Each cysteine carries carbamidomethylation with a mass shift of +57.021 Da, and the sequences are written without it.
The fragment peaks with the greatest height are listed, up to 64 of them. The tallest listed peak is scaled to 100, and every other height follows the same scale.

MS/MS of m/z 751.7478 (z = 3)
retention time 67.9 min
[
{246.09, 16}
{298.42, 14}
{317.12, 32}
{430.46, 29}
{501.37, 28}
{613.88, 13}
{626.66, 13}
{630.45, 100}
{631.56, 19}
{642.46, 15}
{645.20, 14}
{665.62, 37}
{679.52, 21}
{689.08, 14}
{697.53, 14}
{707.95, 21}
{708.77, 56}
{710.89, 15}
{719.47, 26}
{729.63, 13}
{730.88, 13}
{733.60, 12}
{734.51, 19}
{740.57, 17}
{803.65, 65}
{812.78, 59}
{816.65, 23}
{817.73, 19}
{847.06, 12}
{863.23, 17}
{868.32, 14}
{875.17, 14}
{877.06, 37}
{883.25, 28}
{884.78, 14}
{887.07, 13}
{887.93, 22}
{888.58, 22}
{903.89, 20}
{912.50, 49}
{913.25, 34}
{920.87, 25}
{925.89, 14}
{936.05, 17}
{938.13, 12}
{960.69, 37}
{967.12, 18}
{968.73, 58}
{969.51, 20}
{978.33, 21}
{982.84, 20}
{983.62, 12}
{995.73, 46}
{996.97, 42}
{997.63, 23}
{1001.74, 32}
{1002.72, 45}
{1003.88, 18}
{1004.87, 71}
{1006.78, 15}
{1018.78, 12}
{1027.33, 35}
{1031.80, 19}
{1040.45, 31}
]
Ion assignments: 246.09 (y2), 317.12 (y3), 430.46 (y4), 501.37 (y5), 630.45 (y6), 729.63 (y7), 816.65 (y8), 1002.72 (y10), 708.77 (y14 2+), 884.78 (y17 2+), 1027.33 (y20 2+), 642.46 (b6), 626.66 (b12 2+), 719.47 (b14 2+), 812.78 (b16 2+), 877.06 (b17 2+), 912.50 (b18 2+), 1004.87 (b20 2+), 1040.45 (b21 2+), 631.56 (y6 isotope), 1003.88 (y10 isotope)
Putative IDs:
1) SLVSVRPVGNIEGESVEAIAAR, probability 0.99
Formula: C96H165N29O33
Monoisotopic mass: 2252.2125 Da
Error: +4.0 ppm
Explained intensity: 43%
Bond coverage: 13 of 21

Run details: Experimental condition: material: root nodule bacteroids. Cleavage enzyme: trypsin. Instrument = LTQ Orbitrap; fragmentation = CID. Fragment masses are of low resolution, good to about 0.5 m/z.